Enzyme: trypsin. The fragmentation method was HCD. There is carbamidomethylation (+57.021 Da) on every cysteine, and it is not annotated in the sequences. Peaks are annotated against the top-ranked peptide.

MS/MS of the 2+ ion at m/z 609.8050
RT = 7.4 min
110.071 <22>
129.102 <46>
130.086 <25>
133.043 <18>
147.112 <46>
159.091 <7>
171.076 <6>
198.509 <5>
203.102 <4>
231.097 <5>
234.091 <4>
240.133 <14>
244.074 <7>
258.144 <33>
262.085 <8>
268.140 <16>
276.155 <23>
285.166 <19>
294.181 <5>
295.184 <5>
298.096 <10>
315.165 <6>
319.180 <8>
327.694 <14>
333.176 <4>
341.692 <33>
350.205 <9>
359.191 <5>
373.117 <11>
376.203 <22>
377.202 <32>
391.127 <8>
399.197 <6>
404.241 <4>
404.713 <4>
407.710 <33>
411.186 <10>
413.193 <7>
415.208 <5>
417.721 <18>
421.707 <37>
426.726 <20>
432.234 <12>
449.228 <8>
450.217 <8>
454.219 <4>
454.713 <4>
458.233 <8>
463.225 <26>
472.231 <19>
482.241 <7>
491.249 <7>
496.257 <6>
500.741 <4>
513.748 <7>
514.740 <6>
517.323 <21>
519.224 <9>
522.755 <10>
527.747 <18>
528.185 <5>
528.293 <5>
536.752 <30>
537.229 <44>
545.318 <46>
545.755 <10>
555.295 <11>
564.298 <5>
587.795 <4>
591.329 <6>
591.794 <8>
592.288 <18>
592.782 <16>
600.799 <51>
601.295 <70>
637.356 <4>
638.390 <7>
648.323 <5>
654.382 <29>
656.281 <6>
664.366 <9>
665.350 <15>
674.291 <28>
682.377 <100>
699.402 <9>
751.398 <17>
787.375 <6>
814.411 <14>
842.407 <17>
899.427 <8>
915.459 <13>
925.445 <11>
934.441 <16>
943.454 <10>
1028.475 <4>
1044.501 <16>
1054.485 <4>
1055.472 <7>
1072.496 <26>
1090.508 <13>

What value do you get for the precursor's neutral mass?
1217.595 Da [(m/z − 1.00728) × 2].

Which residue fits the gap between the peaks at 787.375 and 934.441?
A gap of 147.066 fits phenylalanine (F), residue mass 147.068.

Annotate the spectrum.
110.071	Imm-H
129.102	y1-H2O
130.086	y1-NH3
133.043	Imm-C(cam)
147.112	y1
203.102	internal TE-CO
231.097	internal TE
234.091	internal CT-CO
244.074	internal CT-H2O
258.144	y2-H2O
262.085	internal CT
268.140	b2-NH3
276.155	y2
285.166	b2
298.096	internal HC
333.176	b5-NH3²⁺
341.692	b5²⁺
359.191	y3-H2O
373.117	internal CTE-H2O
377.202	y3
391.127	internal CTE
404.241	a3
413.193	b6-NH3²⁺
415.208	b3-NH3
421.707	b6²⁺
432.234	b3
463.225	b7-H2O²⁺
472.231	b7²⁺
517.323	a4
519.224	y4-H2O
527.747	b8-H2O²⁺
528.185	internal HCTE
528.293	b4-NH3
536.752	b8²⁺
537.229	y4
545.318	b4
600.799	parent-H2O²⁺
601.295	parent-NH3²⁺
654.382	a5
656.281	y5-H2O
664.366	b5-H2O
665.350	b5-NH3
674.291	y5
682.377	b5
787.375	y6
814.411	a6
842.407	b6
915.459	a7
925.445	b7-H2O
934.441	y7
943.454	b7
1044.501	a8
1054.485	b8-H2O
1055.472	b8-NH3
1072.496	b8

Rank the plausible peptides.
QRFLHCTEK 99%

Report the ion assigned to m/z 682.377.
The peak at m/z 682.377 is the ion b5, which here means the first 5 residues (QRFLH), charge 1+.

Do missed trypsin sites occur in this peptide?
Yes, 1; the enzyme did not cut after R2.